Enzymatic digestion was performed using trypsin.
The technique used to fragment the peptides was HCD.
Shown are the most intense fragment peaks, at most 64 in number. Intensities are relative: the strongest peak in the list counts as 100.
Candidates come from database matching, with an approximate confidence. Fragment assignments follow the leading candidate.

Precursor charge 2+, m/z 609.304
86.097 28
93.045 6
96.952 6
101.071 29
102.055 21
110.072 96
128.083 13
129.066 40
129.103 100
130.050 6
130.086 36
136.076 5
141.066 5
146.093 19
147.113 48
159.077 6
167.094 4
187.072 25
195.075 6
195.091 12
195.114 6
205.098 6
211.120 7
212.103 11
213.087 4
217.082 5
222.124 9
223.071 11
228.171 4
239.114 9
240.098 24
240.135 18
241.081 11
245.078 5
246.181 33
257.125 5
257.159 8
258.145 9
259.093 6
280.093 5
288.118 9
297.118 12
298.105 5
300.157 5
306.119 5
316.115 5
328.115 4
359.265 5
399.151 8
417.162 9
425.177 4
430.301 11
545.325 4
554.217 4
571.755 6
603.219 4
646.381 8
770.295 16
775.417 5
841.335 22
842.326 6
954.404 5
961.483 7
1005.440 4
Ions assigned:
129.103: y1-H2O
147.113: y1
130.086: y1-NH3
246.181: y2
101.071: a1
86.097: L/I immonium
240.098: b2-NH3
841.335: b8-H2O
102.055: E immonium
770.295: b7-H2O
297.118: b3-NH3
430.301: y4
239.114: b2-H2O
417.162: int. GEET
288.118: int. TDA
646.381: y6
961.483: y9
842.326: b8-NH3
954.404: b9-H2O
298.105: int. GEE-H2O
359.265: y3
257.125: b2
300.157: int. DAI
775.417: y7
316.115: int. GEE
228.171: y2-H2O
425.177: b4-H2O
545.325: y5
554.217: b5-H2O
Call: QQGEETDAIVK - near certain, 99%
Mods: none
Monoisotopic mass: 1216.5935 Da
Intensity explained: 54%
Backbone bonds with an ion: 8 of 10
Order not shown by the fragments: G3-E4